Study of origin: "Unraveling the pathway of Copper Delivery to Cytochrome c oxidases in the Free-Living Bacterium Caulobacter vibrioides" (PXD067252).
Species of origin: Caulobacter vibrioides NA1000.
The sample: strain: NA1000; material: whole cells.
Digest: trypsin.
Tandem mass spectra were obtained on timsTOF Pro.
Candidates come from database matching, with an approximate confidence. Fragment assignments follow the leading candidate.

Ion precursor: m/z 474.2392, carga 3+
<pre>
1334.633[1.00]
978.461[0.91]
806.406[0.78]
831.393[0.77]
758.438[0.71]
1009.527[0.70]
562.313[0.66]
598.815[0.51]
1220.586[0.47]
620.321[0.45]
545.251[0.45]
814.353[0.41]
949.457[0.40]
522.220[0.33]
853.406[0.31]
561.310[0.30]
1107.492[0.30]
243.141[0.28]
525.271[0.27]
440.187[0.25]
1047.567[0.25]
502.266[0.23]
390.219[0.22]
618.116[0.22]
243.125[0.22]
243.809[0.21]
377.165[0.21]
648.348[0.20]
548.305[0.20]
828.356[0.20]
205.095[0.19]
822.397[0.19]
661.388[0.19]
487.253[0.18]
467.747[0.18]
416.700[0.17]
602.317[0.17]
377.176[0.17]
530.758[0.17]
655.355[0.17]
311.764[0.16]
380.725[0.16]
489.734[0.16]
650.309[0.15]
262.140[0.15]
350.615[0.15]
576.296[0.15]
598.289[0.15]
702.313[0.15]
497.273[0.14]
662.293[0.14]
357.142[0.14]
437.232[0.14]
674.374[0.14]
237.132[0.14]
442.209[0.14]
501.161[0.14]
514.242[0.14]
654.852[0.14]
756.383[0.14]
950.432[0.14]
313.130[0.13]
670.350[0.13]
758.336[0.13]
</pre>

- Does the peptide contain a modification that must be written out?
  Modifications to report: none.

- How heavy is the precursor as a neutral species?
  A neutral mass of 1419.696 Da follows from (m/z − 1.00728) × 3.

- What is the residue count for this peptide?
  A total of 11 residues.

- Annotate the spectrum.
  y7 978.461
y6 831.393
y9 1220.586
y8-H2O 2+ 545.251
y6-NH3 814.353
internal YKDD 522.220
y8 1107.492
y3 377.165
y4-H2O 487.253
y7 2+ 489.734
y5-H2O 650.309
y2 262.140

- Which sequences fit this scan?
  SIIEFYYKDDK
Probability correct: 99%

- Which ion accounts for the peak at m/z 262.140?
  Assignment for m/z 262.140: y2, i.e. the last 2 residues (DK), charge 1+.

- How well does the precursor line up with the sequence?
  m/z (calc) = 474.2380; error = +2.5 ppm.

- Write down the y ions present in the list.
  y2, y3, y6, y7, y8 and y9.

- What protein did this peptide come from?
  Phosphoribosylaminoimidazole-succinocarboxamide synthase 1 (purC1, Q9A5F9), residues 117 to 127.